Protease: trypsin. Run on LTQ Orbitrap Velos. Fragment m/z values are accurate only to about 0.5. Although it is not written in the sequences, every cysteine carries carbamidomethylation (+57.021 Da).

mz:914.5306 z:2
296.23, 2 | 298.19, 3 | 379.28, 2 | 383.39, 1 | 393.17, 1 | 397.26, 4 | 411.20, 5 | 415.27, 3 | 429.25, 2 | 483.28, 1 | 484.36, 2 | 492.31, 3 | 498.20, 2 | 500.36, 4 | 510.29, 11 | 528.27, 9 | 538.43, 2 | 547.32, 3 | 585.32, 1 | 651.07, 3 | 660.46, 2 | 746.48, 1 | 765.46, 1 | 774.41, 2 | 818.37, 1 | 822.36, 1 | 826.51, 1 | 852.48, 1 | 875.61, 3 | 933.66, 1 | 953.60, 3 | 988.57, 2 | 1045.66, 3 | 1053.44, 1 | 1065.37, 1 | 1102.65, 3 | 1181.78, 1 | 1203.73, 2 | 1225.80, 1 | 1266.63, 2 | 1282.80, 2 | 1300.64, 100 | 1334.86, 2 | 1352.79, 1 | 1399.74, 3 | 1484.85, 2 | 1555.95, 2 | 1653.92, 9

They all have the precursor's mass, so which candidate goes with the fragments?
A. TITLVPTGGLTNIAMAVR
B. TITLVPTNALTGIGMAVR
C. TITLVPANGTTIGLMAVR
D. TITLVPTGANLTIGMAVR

Selected: A, TITLVPTGGLTNIAMAVR.

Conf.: 99%
Marked peaks:
mz,ion
298.19,b3-H2O
411.20,b4-H2O
429.25,b4
500.36,a5
510.29,b5-H2O
528.27,b5
547.32,y5
651.07,y13++
765.46,b8-H2O
774.41,y7
875.61,y8
953.60,b10
1045.66,y10
1102.65,y11
1300.64,y13
1352.79,b14
1399.74,y14
1653.92,b17